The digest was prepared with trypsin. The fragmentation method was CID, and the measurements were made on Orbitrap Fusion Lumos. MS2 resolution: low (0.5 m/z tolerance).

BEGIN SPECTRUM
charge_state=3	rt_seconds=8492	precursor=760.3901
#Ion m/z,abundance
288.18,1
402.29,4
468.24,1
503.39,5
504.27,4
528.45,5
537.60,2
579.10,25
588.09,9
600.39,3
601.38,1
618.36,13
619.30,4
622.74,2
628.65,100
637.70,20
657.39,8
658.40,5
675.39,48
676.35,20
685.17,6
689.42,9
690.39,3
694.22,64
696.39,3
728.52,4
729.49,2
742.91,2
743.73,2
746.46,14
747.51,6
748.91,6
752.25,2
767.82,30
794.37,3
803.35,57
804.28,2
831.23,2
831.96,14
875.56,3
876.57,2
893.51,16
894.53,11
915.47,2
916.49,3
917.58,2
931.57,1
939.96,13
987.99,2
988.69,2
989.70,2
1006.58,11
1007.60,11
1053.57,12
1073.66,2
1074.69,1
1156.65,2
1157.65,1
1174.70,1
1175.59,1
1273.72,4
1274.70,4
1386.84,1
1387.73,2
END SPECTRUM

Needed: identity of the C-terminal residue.
Arginine, i.e. R.

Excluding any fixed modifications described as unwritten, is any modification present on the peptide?
Yes, it is modified: a TMT 6/10/11-plex tag on the N-terminus.

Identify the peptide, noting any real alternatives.
(tmt)-MQEAPESATVIFAGDTNLR
Match confidence: confident

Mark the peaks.
- y3, 402.29
- y4, 503.39
- b9-18^2+, 579.10
- b9^2+, 588.09
- y5 or b3, 618.36
- b10-18^2+, 628.65
- b10^2+, 637.70
- y6-18, 657.39
- y6, 675.39
- y6 M+1, 676.35
- b4, 689.42
- b4 M+1, 690.39
- b11^2+, 694.22
- y7, 746.46
- b12^2+, 767.82
- b13^2+, 803.35
- y8-18, 875.56
- y8-18 M+1, 876.57
- y8, 893.51
- y8 M+1, 894.53
- b6, 915.47
- b16^2+, 939.96
- y9, 1006.58
- b9-18, 1156.65
- b9-18 M+1, 1157.65
- b9, 1174.70
- b10, 1273.72
- b11, 1386.84
- b11 M+1, 1387.73

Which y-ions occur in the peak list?
y3, y4, y6, y7, y8 and y9.

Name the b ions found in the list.
b4, b6, b9, b10, b11, b12, b13 and b16.